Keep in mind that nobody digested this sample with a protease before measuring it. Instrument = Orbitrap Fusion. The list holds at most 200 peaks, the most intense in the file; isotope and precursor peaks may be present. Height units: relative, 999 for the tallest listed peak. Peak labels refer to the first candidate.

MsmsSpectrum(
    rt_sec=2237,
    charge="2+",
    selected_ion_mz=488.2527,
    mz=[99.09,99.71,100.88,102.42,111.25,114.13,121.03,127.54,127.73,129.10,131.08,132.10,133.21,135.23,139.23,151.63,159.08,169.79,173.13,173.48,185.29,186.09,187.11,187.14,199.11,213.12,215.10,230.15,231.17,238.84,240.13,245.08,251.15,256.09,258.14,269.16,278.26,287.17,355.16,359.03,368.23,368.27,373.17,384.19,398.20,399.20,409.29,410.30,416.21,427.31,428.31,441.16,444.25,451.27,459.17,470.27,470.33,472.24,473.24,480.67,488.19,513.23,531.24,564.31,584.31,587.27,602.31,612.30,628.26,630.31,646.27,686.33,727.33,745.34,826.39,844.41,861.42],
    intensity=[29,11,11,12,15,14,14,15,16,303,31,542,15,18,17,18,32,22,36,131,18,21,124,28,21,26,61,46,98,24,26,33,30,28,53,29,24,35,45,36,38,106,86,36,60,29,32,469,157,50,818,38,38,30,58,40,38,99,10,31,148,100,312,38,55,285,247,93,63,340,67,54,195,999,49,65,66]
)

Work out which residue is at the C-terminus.
L/I, that is, leucine or isoleucine.

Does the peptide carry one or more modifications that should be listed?
No.

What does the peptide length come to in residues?
It contains 9 residues.

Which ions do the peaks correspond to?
[(132.10, "y_1+"), (231.17, "y_2+"), (159.08, "b_2+"), (287.17, "b_3+"), (416.21, "b_4+"), (531.24, "b_5+"), (630.31, "b_6+"), (745.34, "b_7+"), (373.17, "b_7++"), (844.41, "b_8+"), (269.16, "b_3-H2O+"), (398.20, "b_4-H2O+"), (513.23, "b_5-H2O+"), (612.30, "b_6-H2O+"), (727.33, "b_7-H2O+"), (826.39, "b_8-H2O+"), (131.08, "a_2+"), (602.31, "a_6+"), (187.11, "int DV-CO"), (215.10, "int DV"), (230.15, "int TK"), (240.13, "int KE-H2O"), (245.08, "int ED"), (258.14, "int KE"), (459.17, "int EDVD"), (472.24, "int KEDV"), (473.24, "int KEDV M+1")]

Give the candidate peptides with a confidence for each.
GTKEDVDVL - secure

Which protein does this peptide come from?
Replication termination factor 2 (RTF2, Q9BY42), residues 174 to 182.